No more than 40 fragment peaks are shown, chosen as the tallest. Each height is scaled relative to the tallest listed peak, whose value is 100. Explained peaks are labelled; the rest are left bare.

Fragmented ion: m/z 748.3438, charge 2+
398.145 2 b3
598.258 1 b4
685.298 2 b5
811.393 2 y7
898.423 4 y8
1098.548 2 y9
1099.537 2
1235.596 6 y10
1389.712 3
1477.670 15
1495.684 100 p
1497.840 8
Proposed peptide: EMHK[Lactyl]SGYLSSER, tentative, 40%
Measured neutral mass: 1494.673 Da

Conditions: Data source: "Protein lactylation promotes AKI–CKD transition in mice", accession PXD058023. Organism: Mus musculus. Sample details: material: kidney. Proteins were cut into peptides with trypsin. Acquisition instrument: timsTOF Pro. Peaks come from MaxQuant's processed lists, in which most multiply charged fragments are given as 1+.